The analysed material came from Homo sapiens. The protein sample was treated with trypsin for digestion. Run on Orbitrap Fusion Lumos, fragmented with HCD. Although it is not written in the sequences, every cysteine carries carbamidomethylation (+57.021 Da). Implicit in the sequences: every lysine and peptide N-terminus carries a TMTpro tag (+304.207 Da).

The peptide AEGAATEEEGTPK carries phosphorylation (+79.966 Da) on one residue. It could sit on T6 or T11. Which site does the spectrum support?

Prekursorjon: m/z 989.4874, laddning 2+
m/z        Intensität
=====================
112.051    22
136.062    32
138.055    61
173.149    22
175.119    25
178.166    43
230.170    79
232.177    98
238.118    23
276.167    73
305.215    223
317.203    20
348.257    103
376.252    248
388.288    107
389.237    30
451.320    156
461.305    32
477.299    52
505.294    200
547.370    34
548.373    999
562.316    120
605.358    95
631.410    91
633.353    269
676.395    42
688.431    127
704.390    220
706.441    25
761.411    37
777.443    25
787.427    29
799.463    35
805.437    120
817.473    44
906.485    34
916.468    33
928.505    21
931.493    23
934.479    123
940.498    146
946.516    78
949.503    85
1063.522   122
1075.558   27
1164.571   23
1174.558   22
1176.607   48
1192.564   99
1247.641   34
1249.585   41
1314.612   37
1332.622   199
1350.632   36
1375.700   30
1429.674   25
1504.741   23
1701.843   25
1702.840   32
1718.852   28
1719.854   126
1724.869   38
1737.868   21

Modification at T11 explains b6 at 805.437, b7 at 934.479 and b8 at 1063.522; modification at T6 does not. Position of the modification: T11. Written out: AEGAATEEEGT[+79.9663]PK.

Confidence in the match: 99%
Explained peaks:
mz,ion
305.22,cleaved tag
348.26,a1
376.25,b1
451.32,y1
477.30,a2
505.29,b2
548.37,y2
562.32,b3
605.36,a4
631.41,y3-H3PO4
633.35,b4
676.40,a5
688.43,y4-H3PO4
704.39,b5
777.44,a6
787.43,b6-H2O
805.44,b6
817.47,y5-H3PO4
906.49,a7
916.47,b7-H2O
934.48,b7
940.50,precursor-H3PO4++
946.52,y6-H3PO4
1063.52,b8
1075.56,y7-H3PO4
1164.57,a9
1174.56,b9-H2O
1176.61,y8-H3PO4
1192.56,b9
1247.64,y9-H3PO4
1249.59,b10
1332.62,b11-H3PO4
1375.70,y11-H3PO4
1429.67,b12-H3PO4
1504.74,y12-H3PO4